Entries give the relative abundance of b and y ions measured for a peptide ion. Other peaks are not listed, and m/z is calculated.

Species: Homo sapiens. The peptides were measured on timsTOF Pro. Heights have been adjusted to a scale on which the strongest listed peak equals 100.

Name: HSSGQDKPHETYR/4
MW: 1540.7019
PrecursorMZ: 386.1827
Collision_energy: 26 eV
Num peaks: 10
225.098 53 b2
312.130 25 b3
338.182 73 y2
369.152 21 b4
439.230 100 y3
552.247 58 b10++
568.273 41 y4
705.331 28 y5
802.384 21 y6
837.385 54 b8

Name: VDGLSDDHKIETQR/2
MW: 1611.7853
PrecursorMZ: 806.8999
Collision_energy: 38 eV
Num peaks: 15
215.103 55 b2
404.225 46 y3
533.268 30 y4
587.267 48 b6
646.352 11 y5
702.294 29 b7
774.447 100 y6
839.353 28 b8
911.506 33 y7
967.448 11 b9
1026.533 28 y8
1080.532 28 b10
1141.560 26 y9
1209.575 67 b11
1228.592 26 y10

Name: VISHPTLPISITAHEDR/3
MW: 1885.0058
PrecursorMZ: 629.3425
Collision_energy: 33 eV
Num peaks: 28
278.627 21 y4++
290.146 38 y2
314.146 50 y5++
318.179 32 b6++
364.670 27 y6++
419.188 88 y3
423.248 68 b8++
437.251 92 b4
464.728 68 y8++
523.306 26 b10++
534.303 38 b5
556.247 71 y4
569.796 24 y10++
626.338 53 y11++
627.284 45 y5
630.372 54 b12++
635.351 54 b6
725.388 29 y13++
728.332 74 y6
734.420 8 b14++
748.435 100 b7
793.918 37 y14++
837.434 9 y15++
841.416 27 y7
928.448 45 y8
958.572 24 b9
1045.604 31 b10
1138.585 27 y10

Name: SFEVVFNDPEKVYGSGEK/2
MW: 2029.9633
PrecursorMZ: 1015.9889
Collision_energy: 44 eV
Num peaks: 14
364.150 100 b3
420.209 24 y4
463.219 88 b4
477.230 47 y5
562.287 50 b5
640.294 54 y6
709.356 60 b6
739.362 27 y7
867.457 50 y8
938.425 45 b8
1093.552 57 y10
1208.579 76 y11
1322.622 47 y12
1568.759 65 y14

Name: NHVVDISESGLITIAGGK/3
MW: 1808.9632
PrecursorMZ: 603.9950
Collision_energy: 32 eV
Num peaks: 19
252.109 54 b2
261.156 11 y3
330.208 62 y7++
332.193 49 y4
351.178 37 b3
383.198 9 b7++
445.277 41 y5
450.246 50 b4
546.325 100 y6
565.273 42 b5
659.409 42 y7
678.357 68 b6
765.389 54 b7
772.493 43 y8
829.514 79 y9
894.432 9 b8
916.546 33 y10
1038.485 9 b10
1045.589 20 y11

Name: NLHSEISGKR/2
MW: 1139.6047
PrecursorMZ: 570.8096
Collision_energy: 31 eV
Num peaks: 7
365.193 27 b3
447.267 13 y4
560.352 100 y5
581.268 51 b5
689.394 68 y6
776.426 74 y7
913.485 68 y8

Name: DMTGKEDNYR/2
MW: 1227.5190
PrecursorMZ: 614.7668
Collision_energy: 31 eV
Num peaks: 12
247.075 100 b2
338.182 14 y2
348.122 34 b3
452.225 86 y3
533.239 27 b5
567.252 16 y4
662.281 14 b6
696.295 78 y5
777.308 32 b7
824.390 60 y6
881.411 86 y7
982.459 75 y8

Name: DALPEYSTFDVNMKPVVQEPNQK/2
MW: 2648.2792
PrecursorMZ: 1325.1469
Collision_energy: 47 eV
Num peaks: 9
389.214 46 y3
486.267 100 y4
615.310 26 y5
689.314 19 b6
842.437 19 y7
877.394 22 b8
1038.558 41 y9
1139.489 39 b10
1166.653 19 y10